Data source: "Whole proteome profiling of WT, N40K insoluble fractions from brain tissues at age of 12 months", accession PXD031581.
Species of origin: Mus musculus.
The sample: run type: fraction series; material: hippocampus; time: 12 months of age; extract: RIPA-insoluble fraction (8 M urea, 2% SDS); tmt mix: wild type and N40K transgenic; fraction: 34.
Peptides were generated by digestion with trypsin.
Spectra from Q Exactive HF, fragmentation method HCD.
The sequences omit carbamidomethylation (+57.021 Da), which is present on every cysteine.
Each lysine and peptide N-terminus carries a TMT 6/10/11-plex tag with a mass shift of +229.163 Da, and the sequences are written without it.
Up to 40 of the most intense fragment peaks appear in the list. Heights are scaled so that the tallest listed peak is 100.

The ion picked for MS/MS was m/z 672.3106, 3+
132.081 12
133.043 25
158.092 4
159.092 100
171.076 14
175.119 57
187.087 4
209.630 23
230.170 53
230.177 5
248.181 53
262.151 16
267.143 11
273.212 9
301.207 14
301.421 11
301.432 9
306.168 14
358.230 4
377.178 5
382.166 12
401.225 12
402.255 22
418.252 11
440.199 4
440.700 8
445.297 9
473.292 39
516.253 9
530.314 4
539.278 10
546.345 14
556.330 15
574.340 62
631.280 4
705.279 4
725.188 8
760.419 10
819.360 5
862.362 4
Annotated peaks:
  175.119 y(1)
  418.252 y(3)
  209.630 y(3)²⁺
  267.143 y(4)²⁺
  440.199 y(8)²⁺
  301.207 b(1)
  402.255 b(2)
  473.292 b(3)
  574.340 b(4)
  760.419 b(5)
  158.092 y(1)-NH3
  401.225 y(3)-NH3
  516.253 y(4)-NH3
  631.280 y(5)-NH3
  862.362 y(8)-NH3
  556.330 b(4)-H2O
  273.212 a(1)
  445.297 a(3)
  546.345 a(4)
  133.043 immonium C(cam)
  159.092 immonium W
  230.170 cleaved tag
Best hit: ATATWCTDSGSDDSRR (secure, 99%)
Elemental formula: C77[13C]4H128N25[15N]O32S
Error: +4.3 ppm
Backbone bonds with an ion: 9 of 15
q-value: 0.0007
Source protein: WD repeat and FYVE domain-containing protein 3 (Wdfy3, Q6VNB8)
Location: 3300-3315
Species: Mus musculus
Measured neutral mass: 2013.910 Da
Residues the ladder does not order: C6-D8, S9-D12, S14-R15